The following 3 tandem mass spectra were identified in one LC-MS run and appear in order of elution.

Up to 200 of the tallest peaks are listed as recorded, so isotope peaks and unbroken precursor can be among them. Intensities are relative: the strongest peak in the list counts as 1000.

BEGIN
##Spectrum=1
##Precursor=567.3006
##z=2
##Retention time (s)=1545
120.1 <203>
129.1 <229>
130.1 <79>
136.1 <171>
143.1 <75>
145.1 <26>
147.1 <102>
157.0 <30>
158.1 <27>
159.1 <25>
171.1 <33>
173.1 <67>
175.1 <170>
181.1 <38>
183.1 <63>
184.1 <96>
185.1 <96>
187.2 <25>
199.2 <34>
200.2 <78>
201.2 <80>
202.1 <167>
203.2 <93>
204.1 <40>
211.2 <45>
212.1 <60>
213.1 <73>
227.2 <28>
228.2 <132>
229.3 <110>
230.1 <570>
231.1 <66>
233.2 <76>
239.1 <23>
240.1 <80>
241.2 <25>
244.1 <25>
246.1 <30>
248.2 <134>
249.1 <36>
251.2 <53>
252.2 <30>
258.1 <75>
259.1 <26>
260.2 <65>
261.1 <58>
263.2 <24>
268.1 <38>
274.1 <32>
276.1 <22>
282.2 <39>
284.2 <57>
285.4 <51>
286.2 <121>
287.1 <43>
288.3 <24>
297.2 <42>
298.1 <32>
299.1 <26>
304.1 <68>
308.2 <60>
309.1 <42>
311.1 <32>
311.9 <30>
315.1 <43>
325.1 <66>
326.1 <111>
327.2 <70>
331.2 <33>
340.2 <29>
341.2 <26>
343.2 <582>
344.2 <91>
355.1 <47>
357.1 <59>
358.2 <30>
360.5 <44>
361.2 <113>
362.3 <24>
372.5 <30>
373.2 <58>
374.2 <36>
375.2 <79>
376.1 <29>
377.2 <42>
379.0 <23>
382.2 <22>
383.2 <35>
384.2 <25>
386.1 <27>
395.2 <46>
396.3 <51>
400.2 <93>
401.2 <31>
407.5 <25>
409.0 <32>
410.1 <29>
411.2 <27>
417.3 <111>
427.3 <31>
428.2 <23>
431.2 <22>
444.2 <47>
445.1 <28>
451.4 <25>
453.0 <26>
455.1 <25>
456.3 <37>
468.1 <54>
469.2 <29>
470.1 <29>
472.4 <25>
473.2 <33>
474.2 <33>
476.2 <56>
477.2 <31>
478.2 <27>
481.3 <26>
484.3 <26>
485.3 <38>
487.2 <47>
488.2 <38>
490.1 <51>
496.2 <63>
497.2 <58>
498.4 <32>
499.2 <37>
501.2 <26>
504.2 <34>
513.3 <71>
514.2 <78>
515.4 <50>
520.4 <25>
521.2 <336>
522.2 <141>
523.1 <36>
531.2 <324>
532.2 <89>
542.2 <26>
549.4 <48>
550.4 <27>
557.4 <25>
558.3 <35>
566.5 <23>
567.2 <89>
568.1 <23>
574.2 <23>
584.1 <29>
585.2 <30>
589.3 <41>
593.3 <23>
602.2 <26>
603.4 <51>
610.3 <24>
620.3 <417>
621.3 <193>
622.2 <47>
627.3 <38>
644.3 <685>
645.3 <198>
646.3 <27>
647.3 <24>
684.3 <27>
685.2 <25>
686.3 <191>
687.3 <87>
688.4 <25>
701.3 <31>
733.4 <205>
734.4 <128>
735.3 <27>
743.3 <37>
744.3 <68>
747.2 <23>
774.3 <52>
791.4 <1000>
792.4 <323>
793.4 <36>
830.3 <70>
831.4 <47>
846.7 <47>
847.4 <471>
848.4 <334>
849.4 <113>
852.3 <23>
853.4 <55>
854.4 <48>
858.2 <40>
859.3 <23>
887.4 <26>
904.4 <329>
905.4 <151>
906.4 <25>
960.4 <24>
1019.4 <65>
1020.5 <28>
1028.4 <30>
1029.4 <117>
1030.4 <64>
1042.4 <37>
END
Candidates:
- NDLFLNLER [99%]
Mods: none; Neutral mass: 1132.587 Da
Peak labels: 791.4 (y(6)), 644.3 (y(5)), 343.2 (b(3)), 230.1 (b(2)), 904.4 (y(7)), 531.2 (y(4)), 792.4 (y(6) isotope), 120.1 (imm F), 645.3 (y(5) isotope), 175.1 (y(1)), 202.1 (a(2)), 905.4 (y(7) isotope), 286.2 (y(2)-H2O), 417.3 (y(3)), 326.1 (b(3)-NH3), 400.2 (y(3)-NH3), 532.2 (y(4) isotope), 830.3 (b(7)), 304.1 (y(2)), 325.1 (b(3)-H2O), 831.4 (b(7) isotope), 315.1 (a(3)), 401.2 (y(3)-NH3 isotope), 585.2 (b(5)-H2O)

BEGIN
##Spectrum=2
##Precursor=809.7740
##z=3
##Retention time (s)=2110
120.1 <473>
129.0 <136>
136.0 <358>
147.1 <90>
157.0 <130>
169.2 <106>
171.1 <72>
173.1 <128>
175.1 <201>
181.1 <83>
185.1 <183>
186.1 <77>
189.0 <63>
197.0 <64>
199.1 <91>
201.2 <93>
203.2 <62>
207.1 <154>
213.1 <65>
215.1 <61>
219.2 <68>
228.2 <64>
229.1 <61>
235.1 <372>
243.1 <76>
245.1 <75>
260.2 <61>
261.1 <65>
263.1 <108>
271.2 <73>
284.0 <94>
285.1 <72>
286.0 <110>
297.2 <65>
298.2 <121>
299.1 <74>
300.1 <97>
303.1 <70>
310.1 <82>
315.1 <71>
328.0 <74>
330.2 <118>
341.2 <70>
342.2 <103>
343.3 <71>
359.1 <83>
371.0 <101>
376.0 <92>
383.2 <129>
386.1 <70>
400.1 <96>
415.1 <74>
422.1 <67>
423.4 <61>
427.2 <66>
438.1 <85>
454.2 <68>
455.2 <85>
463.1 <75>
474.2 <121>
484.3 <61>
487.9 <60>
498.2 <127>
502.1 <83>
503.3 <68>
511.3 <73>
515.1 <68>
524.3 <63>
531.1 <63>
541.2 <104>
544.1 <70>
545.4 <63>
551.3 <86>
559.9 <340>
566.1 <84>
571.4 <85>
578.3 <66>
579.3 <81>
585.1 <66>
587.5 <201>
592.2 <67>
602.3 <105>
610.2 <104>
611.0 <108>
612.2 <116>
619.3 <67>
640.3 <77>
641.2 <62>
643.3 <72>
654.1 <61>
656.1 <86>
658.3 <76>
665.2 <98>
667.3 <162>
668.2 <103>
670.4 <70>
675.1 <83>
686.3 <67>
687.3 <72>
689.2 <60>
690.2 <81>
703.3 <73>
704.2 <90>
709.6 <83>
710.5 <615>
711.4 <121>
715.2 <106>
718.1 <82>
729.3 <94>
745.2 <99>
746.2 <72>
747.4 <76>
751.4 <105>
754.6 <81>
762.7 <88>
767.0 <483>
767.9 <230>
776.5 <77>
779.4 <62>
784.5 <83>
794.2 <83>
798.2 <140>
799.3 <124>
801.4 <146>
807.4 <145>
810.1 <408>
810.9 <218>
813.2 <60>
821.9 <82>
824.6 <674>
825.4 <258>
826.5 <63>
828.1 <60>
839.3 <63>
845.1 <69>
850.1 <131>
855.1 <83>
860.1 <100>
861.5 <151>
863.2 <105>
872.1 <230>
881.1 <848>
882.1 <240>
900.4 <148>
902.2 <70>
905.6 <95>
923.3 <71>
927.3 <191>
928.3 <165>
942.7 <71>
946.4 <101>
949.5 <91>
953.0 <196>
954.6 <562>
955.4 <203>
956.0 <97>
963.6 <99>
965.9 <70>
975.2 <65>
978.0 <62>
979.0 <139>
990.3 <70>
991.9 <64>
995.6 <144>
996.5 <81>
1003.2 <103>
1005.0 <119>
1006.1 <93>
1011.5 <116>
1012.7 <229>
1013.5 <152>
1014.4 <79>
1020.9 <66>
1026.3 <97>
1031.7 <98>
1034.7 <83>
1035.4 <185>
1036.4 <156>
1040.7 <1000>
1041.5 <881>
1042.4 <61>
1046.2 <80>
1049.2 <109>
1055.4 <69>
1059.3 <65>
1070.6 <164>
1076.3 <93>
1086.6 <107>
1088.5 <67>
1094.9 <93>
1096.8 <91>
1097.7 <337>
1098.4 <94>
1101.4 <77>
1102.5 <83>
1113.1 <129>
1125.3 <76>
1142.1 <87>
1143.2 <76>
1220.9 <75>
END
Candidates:
- FSIGDFLDISITPPNRLPPTAR [99%]
Mods: none; Neutral mass: 2426.300 Da
Peak labels: 1040.7 (y(19)^2+), 881.1 (y(16)^2+), 824.6 (y(15)^2+), 710.5 (y(13)^2+), 954.6 (y(17)^2+), 767.0 (y(14)^2+), 120.1 (imm F), 235.1 (b(2)), 559.9 (y(10)^2+), 175.1 (y(1)), 667.3 (b(6)), 207.1 (a(2)), 330.2 (b(3)-H2O or y(3)-NH3), 541.2 (y(5))

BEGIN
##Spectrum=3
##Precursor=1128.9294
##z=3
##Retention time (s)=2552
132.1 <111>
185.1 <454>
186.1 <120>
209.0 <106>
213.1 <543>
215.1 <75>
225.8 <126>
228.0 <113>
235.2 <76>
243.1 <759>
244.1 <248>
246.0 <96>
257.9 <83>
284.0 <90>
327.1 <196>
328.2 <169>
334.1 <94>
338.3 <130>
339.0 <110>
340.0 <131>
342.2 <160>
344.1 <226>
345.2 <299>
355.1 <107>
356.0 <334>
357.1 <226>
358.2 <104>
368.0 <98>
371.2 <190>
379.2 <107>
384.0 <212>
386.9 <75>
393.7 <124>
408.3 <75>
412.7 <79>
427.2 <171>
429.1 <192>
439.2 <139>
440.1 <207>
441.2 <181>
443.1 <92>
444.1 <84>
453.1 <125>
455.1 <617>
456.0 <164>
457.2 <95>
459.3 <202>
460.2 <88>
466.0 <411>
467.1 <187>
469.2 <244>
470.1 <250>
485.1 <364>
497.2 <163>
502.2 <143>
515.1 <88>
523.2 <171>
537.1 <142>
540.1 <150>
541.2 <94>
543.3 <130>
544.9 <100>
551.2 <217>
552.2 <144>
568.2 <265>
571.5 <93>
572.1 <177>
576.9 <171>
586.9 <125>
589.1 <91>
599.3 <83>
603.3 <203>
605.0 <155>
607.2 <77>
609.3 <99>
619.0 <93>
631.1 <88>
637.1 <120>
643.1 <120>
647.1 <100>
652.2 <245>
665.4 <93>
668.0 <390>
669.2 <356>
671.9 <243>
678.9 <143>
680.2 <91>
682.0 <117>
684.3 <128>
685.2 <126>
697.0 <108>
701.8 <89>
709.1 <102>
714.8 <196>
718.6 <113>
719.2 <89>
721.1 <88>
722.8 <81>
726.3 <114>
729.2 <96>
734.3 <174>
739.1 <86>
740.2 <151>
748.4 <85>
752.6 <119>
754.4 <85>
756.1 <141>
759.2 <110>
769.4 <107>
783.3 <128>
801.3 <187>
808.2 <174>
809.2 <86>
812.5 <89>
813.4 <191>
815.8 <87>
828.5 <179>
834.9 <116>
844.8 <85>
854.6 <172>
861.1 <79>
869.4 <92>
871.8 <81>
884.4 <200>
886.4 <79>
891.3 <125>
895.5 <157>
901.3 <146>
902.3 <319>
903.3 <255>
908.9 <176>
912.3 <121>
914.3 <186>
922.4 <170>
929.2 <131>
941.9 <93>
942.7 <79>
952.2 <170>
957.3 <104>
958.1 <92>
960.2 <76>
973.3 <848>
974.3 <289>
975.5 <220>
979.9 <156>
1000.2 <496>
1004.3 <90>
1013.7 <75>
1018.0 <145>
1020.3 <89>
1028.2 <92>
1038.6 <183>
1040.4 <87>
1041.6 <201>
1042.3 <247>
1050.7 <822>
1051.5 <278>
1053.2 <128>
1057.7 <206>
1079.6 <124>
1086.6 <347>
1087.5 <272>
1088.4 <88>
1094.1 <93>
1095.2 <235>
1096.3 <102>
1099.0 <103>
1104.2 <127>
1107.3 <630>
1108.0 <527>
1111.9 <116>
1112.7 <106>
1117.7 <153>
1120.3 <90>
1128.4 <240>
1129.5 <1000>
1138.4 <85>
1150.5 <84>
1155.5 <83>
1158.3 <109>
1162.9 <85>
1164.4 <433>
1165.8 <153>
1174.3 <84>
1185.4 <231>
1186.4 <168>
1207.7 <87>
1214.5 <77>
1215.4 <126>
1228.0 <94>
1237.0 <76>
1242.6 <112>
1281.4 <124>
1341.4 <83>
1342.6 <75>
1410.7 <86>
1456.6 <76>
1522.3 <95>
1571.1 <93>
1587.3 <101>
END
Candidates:
- VINQLEQSFLLTTAENELGVVIAYASDYRK [90%]
Mods: none; Neutral mass: 3383.766 Da
Peak labels: 973.3 (y(8)), 1050.7 (y(19)^2+), 1107.3 (y(20)^2+), 455.1 (b(4)), 213.1 (b(2)), 1000.2 (y(18)^2+), 185.1 (a(2)), 466.0 (y(3)), 668.0 (y(5)), 1086.6 (y(9)), 902.3 (y(7)), 974.3 (y(8) isotope), 1087.5 (y(9) isotope), 568.2 (b(5)), 1185.4 (y(10)), 327.1 (b(3)), 1186.4 (y(10) isotope), 456.0 (b(4) isotope), 912.3 (b(8)), 739.1 (y(6)), 1237.0 (y(22)^2+)

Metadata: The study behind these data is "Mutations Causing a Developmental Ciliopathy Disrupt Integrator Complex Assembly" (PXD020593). Species listed for the study: Drosophila melanogaster and Homo sapiens. Sample details: strain: S2. Protein cleavage by trypsin. Data were collected on Orbitrap Fusion. Expect fragment mass errors of up to 0.5 m/z.